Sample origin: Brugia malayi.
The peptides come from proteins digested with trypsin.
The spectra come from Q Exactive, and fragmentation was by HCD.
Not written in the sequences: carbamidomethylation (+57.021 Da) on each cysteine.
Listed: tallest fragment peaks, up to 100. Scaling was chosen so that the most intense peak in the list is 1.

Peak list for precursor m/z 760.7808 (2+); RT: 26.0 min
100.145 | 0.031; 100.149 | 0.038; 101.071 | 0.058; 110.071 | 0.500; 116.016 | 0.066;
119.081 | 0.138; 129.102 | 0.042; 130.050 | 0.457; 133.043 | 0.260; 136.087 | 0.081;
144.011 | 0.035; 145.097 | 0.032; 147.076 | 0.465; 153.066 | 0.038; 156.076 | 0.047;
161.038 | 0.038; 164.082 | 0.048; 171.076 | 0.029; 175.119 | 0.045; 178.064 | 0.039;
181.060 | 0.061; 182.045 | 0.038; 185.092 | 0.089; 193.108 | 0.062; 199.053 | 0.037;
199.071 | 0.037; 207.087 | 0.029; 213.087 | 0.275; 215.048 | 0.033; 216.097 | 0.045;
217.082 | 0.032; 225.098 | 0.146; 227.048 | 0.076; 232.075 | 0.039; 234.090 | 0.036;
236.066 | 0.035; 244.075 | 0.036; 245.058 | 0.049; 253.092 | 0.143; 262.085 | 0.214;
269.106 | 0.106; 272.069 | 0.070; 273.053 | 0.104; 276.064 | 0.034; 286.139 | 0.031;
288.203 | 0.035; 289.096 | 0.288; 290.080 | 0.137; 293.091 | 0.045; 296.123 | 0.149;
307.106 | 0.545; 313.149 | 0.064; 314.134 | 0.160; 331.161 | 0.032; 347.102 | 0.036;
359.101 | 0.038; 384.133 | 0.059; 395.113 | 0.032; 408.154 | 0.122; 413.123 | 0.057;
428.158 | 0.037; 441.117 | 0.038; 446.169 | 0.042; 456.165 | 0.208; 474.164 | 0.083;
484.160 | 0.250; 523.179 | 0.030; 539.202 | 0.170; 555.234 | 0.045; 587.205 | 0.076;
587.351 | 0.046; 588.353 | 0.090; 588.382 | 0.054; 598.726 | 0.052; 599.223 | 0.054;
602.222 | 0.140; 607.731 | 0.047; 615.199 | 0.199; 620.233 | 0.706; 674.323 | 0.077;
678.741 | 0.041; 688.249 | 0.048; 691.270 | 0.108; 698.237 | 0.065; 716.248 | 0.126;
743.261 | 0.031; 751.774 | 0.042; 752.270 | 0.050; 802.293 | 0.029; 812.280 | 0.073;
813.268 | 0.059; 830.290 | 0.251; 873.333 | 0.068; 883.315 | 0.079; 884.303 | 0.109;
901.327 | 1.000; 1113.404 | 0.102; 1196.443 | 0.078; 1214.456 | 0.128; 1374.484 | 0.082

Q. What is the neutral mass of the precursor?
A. The calculation (m/z − 1.00728) × 2 returns 1519.547 Da.

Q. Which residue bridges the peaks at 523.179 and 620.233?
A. The interval measures 97.054 and matches proline (P), residue mass 97.053.

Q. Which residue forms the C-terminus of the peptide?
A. Glutamine, symbol Q.

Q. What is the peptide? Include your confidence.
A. ACDHMTNAPDTCQ
P(correct): 99%

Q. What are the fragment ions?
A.
- imm(Q), 101.071
- imm(H), 110.071
- y1-17, 130.050
- imm(C(cam)), 133.043
- y1, 147.076
- int. PD-28, 185.092
- int. DT-18, 199.071
- int. PD, 213.087
- int. TN, 216.097
- int. DT, 217.082
- int. DH-28, 225.098
- b2, 232.075
- int. TC-28, 234.090
- int. TC-18, 244.075
- int. DH, 253.092
- int. TC, 262.085
- int. HM, 269.106
- int. CD, 276.064
- y2-18, 289.096
- y2-17, 290.080
- int. PDT-18, 296.123
- y2, 307.106
- int. PDT, 314.134
- b3, 347.102
- int. DHM, 384.133
- y3, 408.154
- int. CDH, 413.123
- a4, 456.165
- int. PDTC, 474.164
- b4, 484.160
- y4, 523.179
- a5, 587.205
- b11-18^2, 598.726
- b11-17^2, 599.223
- y5-18, 602.222
- b11^2, 607.731
- b5, 615.199
- y5, 620.233
- b12-18^2, 678.741
- a6, 688.249
- y6, 691.270
- b6-18, 698.237
- b6, 716.248
- p-18^2, 751.774
- p-17^2, 752.270
- a7, 802.293
- b7-18, 812.280
- b7-17, 813.268
- b7, 830.290
- a8, 873.333
- b8-18, 883.315
- b8-17, 884.303
- b8, 901.327
- b10, 1113.404
- b11-18, 1196.443
- b11, 1214.456
- b12, 1374.484